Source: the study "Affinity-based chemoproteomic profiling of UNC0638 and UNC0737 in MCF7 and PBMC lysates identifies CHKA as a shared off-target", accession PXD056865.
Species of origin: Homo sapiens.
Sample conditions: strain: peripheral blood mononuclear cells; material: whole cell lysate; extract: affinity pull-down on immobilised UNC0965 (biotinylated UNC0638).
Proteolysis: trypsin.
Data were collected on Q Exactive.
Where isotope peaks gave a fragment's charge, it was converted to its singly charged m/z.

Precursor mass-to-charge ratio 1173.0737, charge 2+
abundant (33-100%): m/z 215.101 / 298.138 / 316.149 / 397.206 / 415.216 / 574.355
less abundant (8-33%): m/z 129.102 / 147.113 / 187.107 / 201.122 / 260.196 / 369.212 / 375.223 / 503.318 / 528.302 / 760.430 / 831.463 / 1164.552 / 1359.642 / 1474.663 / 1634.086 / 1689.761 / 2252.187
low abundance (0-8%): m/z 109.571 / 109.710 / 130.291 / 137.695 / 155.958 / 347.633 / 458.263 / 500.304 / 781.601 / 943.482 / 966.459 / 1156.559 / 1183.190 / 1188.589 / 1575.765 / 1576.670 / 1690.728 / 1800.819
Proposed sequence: DVTVLQNTDGNNNEAWAKDLK [very high]
Modifications: none | Elemental formula: C99H157N29O37 | Cleavages seen: 16 of 20 | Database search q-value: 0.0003 | From protein: Lactotransferrin (LTF, P02788) | Species: Homo sapiens | Neutral mass: 2344.133 Da | Order not shown by the fragments: D1-V2, G10-N11, N12-E14
Fragment ions:
- 129.102: y1-H2O+
- 147.113: y1+
- 187.107: a2+
- 201.122: internal-VT
- 215.101: b2+
- 260.196: y2+
- 298.138: b3-H2O+
- 316.149: b3+
- 375.223: y3+
- 397.206: b4-H2O+
- 415.216: b4+
- 500.304: a5+
- 503.318: y4+
- 528.302: b5+
- 574.355: y5+
- 760.430: y6+
- 831.463: y7+
- 943.482: y8-NH3+
- 1164.552: precursor-NH3++
- 1188.589: y10+
- 1359.642: y12+
- 1474.663: y13+
- 1575.765: y14+
- 1689.761: y15+
- 1800.819: y16-NH3+